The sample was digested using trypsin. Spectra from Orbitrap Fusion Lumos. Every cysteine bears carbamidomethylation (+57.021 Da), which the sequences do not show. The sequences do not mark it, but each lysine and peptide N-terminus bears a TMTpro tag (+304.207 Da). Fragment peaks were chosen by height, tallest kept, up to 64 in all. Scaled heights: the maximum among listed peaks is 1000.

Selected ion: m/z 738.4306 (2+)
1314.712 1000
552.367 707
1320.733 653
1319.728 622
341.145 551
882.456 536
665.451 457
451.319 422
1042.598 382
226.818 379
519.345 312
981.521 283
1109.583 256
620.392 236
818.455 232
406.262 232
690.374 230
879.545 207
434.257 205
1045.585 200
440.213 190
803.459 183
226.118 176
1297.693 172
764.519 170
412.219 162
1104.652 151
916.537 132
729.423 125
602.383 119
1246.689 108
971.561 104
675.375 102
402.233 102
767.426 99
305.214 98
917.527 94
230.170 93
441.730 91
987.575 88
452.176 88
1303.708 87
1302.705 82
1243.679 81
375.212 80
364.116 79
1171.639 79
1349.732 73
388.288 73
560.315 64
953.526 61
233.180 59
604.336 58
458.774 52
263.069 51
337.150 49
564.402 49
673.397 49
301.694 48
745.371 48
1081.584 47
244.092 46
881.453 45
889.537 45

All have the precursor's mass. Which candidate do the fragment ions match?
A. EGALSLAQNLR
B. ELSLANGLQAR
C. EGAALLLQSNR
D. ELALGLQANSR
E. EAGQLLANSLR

Best fit: E
Series b and y, matched ions: 2 for A, 2 for B, 2 for C, 2 for D and 9 for E.

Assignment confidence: 0.99
Peak identities:
m/z 305.214: whole tag
m/z 406.262: a1
m/z 434.257: b1
m/z 560.315: y5
m/z 673.397: y6
m/z 690.374: b4
m/z 729.423: precursor-18^2+
m/z 803.459: b5
m/z 916.537: b6
m/z 971.561: y9
m/z 987.575: b7
m/z 1042.598: y10
Likely interfering peptide: TITM(ox)DVQPQDVITK, 3+, precursor 738.41. Ions: y1 451.319, b2 519.345, y2 552.367, b3 620.392, y3 665.451, y4 764.519, b4 767.426, y5 879.545, b5 882.456, b6 981.521, y7 1104.652, b7 1109.583